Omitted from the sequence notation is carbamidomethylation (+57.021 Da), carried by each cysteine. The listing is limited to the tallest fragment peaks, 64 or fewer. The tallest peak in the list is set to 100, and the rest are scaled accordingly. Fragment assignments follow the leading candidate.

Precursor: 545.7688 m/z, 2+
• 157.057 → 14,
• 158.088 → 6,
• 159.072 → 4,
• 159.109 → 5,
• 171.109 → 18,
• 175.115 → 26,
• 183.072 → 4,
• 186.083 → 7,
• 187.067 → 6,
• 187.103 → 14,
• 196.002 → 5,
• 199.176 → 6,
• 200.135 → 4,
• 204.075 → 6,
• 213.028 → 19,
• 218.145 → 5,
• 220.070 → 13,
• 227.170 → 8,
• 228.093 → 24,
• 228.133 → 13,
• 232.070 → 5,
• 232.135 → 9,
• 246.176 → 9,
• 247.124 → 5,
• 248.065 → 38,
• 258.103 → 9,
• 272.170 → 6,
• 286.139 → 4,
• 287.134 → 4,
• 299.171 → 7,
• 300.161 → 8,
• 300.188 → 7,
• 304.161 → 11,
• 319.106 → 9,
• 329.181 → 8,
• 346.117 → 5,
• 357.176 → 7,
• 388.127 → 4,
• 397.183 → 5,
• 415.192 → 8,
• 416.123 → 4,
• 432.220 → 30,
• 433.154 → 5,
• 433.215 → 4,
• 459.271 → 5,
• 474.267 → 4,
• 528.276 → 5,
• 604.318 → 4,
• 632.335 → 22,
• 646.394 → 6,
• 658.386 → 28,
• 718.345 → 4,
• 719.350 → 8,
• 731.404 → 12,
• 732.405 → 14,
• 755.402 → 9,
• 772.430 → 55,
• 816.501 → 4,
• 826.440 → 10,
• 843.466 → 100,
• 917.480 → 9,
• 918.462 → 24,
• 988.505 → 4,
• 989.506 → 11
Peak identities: 287.134 is y2-17; 299.171 is internal ANL; 304.161 is y2; 319.106 is b3; 346.117 is internal CAN; 415.192 is y3-17; 416.123 is b4-17; 432.220 is y3; 528.276 is y4-17; 658.386 is y5; 755.402 is y6-17; 772.430 is y6; 826.440 is y7-17; 843.466 is y7
What it could be:
1) SCANLLQER: 99%
Chemical formula: C43H75N15O16S
Calculated monoisotopic mass: 1089.5237 Da
Matched intensity: 38%
Backbone bonds with an ion: 5 of 8
From protein: Lipoprotein, putative (SPO2044, Q5LRT1)
Residues: 40-48
Protein's organism: Ruegeria pomeroyi
Precursor neutral mass: 1089.523 Da
Residues whose order the peaks leave open: S1-C2, E8-R9
Likely co-fragmented peptide: VAGEVSALEGR/2 at m/z 544.29, with 228.133 is b3; 357.176 is b4; 474.267 is y4; 632.335 is y6; 731.404 is y7; 988.505 is y10

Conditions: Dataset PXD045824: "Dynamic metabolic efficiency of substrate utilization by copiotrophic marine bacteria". The study's record names Alteromonas macleodii and Ruegeria pomeroyi DSS-3. Experimental condition: strain: DSS-3; material: cells; medium: acetate. Digestion: trypsin. Instrument used: Orbitrap Fusion.